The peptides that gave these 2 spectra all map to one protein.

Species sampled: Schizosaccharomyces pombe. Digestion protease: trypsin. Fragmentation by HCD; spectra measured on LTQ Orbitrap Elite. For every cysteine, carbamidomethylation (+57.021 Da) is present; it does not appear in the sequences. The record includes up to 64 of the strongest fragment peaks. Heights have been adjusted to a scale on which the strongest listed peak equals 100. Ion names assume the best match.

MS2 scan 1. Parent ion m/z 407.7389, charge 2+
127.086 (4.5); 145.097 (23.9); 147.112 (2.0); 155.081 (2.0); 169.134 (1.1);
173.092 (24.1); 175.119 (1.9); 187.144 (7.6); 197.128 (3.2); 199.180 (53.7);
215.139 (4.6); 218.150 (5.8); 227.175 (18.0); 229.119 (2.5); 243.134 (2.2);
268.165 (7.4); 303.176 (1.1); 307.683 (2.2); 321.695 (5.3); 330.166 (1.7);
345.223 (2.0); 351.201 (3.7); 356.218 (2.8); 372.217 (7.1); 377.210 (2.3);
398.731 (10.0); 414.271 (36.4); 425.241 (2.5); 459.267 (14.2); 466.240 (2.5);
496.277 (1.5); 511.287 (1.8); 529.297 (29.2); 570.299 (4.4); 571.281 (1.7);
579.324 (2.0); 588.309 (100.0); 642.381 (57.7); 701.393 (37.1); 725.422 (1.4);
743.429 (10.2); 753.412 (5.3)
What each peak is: 147.112 y_1; 218.150 y_2; 414.271 y_4; 529.297 y_5; 642.381 y_6; 321.695 y_6^2; 743.429 y_7; 372.217 y_7^2; 173.092 b_2; 511.287 y_5-18; 725.422 y_7-18; 155.081 b_2-18; 268.165 b_3-18; 145.097 a_2; 398.731 precursor-18^2; 169.134 internal PV-28; 187.144 internal TI-28; 197.128 internal PV; 215.139 internal TI; 229.119 internal ID; 330.166 internal TID; 425.241 internal IDPV
Assignment: ATIDPVAK
ID confidence: very strong, 99%
Competing matches: none in contention

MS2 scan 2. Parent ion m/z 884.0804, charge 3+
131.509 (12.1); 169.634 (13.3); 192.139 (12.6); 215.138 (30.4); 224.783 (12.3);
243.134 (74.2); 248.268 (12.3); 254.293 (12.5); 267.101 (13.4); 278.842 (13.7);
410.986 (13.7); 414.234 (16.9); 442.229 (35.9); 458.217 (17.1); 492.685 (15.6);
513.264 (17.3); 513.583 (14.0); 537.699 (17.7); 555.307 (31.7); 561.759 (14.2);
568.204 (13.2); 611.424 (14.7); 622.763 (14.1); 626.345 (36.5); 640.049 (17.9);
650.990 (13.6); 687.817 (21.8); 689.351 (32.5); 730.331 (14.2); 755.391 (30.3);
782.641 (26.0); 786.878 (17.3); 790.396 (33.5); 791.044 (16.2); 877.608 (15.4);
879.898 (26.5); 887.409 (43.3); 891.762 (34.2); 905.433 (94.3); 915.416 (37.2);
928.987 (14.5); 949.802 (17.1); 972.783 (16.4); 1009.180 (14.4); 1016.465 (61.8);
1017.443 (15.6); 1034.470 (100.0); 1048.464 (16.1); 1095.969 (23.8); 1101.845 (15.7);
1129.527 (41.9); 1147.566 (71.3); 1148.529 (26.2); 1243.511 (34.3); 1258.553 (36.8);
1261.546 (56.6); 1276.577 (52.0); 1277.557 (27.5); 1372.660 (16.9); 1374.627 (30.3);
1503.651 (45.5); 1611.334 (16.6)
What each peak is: 689.351 y_6; 790.396 y_7; 905.433 y_8; 1034.470 y_9; 1147.566 y_10; 1276.577 y_11; 1048.464 y_18^2; 243.134 b_2; 442.229 b_4; 555.307 b_5; 626.345 b_6; 755.391 b_7; 915.416 b_8; 1261.546 b_11; 1374.627 b_12; 1503.651 b_13; 887.409 y_8-18; 1016.465 y_9-18; 1017.443 y_9-17; 1129.527 y_10-18; 1372.660 y_12-17; 1243.511 b_11-18; 215.138 a_2; 414.234 a_4
Assignment: IEAQLAECMSQLELEDTNTDALR
ID confidence: very strong, 99%
Competing matches: none in contention

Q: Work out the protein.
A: Ribosome-associated molecular chaperone sks2 (sks2, Q10284).

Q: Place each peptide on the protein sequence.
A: ATIDPVAK (314-321), IEAQLAECMSQLELEDTNTDALR (573-595).

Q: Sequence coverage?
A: A total of 31 of 613 residues (5%).